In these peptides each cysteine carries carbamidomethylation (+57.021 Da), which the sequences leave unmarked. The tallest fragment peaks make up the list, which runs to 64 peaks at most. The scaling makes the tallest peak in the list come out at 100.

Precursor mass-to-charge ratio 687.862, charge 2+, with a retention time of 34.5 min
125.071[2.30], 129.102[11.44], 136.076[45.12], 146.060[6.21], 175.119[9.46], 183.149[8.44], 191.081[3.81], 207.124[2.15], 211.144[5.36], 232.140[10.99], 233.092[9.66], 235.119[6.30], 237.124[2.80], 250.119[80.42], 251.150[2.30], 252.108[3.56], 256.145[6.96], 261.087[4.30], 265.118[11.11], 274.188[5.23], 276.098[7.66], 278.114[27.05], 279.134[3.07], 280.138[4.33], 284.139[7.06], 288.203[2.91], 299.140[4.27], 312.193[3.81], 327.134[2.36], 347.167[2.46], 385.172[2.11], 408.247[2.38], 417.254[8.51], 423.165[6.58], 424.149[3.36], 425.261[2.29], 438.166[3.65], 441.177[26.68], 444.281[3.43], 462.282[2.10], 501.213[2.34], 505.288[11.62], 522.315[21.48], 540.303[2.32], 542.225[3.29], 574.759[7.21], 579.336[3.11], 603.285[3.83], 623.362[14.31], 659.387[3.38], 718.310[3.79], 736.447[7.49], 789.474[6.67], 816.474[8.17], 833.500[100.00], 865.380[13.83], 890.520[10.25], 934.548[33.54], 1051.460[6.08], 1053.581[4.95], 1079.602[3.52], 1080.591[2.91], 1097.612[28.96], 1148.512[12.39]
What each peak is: 175.119 = y1 +R, 288.203 = y2 +L, 425.261 = y3 +H, 522.315 = y4 +P, 623.362 = y5 +T, 736.447 = y6 +I, 833.500 = y7 +P, 417.254 = y7^2, 934.548 = y8 +T, 1097.612 = y9 +Y, 278.114 = b2 +NY, 441.177 = b3 +Y, 542.225 = b4 +T, 505.288 = y4-NH3, 816.474 = y7-NH3, 408.247 = y7-H2O^2, 1079.602 = y9-H2O, 1080.591 = y9-NH3, 540.303 = y9-H2O^2, 261.087 = b2-NH3, 423.165 = b3-H2O, 424.149 = b3-NH3, 250.119 = a2, 183.149 = internal PI-CO, 207.124 = internal PH-CO, 211.144 = internal PI, 235.119 = internal PH, 237.124 = internal YT-CO, 251.150 = internal HL, 265.118 = internal YT, 299.140 = internal YY-CO, 312.193 = internal TPI, 327.134 = internal YY, 659.387 = internal PITPHL, 136.076 = immonium Y
Sequences that fit: {"NYYTPITPHLR": "high, 99%"}
PTMs: none
Molecular formula: C64H95N17O17
Backbone bonds with an ion: 9 of 10
Protein's organism: Homo sapiens
Measured neutral mass: 1373.709 Da

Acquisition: This one is from Homo sapiens. Conditions of this sample: clinical group: histologically normal; time: adult; material: monocytes; extract: basic reversed-phase peptide fractionation; method: basic reversed-phase fractionation, LTQ Orbitrap Elite; fraction: 26. MS2 fragmentation method: HCD.